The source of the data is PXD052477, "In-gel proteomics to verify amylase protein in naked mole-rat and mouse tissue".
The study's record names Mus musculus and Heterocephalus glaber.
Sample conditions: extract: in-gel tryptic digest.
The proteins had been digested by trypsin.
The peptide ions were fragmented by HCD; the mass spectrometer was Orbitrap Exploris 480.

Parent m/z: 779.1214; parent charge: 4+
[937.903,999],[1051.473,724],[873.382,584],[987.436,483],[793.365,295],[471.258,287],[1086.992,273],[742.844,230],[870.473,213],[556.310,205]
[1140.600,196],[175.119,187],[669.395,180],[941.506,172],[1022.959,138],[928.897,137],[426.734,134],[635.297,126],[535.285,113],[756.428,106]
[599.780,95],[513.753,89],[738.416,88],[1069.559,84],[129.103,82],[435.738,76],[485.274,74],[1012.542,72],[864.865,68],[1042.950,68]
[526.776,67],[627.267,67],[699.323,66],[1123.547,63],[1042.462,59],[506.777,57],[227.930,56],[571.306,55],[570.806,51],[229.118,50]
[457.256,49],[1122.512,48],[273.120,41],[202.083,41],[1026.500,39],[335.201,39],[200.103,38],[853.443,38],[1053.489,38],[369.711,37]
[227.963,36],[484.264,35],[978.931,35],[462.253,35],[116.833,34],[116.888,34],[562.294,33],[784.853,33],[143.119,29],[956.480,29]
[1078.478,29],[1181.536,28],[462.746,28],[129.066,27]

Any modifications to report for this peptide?
Yes (carbamidomethylation on C16).

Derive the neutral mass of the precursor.
Result 3112.456 Da; calc: (m/z − 1.00728) × 4.

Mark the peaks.
175.119 -> y1 +R | 627.267 -> y5 | 1026.500 -> y9 | 513.753 -> y9^2 | 599.780 -> y11^2 +GD | 635.297 -> y12^2 +A | 699.323 -> y13^2 +Q | 742.844 -> y14^2 +S | 793.365 -> y15^2 +T | 873.382 -> y16^2 +C(+57.02) | 937.903 -> y17^2 +E | 987.436 -> y18^2 +V | 1022.959 -> y19^2 +A | 1051.473 -> y20^2 +G | 1086.992 -> y21^2 +A | 1122.512 -> y22^2 +A | 485.274 -> b5 | 556.310 -> b6 +A | 669.395 -> b7 +L | 335.201 -> b7^2 | 756.428 -> b8 +S | 870.473 -> b9 +N | 435.738 -> b9^2 | 941.506 -> b10 +A | 471.258 -> b10^2 | 1012.542 -> b11 +A | 506.777 -> b11^2 | 1069.559 -> b12 +G | 535.285 -> b12^2 | 1140.600 -> b13 +A | 570.806 -> b13^2 | 273.120 -> y2-NH3 | 1181.536 -> y11-NH3 | 784.853 -> y15-NH3^2 | 864.865 -> y16-NH3^2 | 928.897 -> y17-H2O^2 | 978.931 -> y18-NH3^2 | 1042.462 -> y20-H2O^2 | 1042.950 -> y20-NH3^2 | 1078.478 -> y21-NH3^2 | 738.416 -> b8-H2O | 369.711 -> b8-H2O^2 | 853.443 -> b9-NH3 | 426.734 -> b9-H2O^2 | 462.253 -> b10-H2O^2 | 462.746 -> b10-NH3^2 | 526.776 -> b12-NH3^2 | 562.294 -> b13-NH3^2 | 129.066 -> GA internal | 200.103 -> QA internal | 202.083 -> SN internal | 229.118 -> VE internal | 571.306 -> b13^2 iso1

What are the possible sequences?
KVEGAALSNAAGAVEC(+57.02)TSQAGDRGSVSSYDR, probability 0.99

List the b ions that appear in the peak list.
b5, b6, b7, b8, b9, b10, b11, b12 and b13.

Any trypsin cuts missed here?
2 in total, after K1 and R23.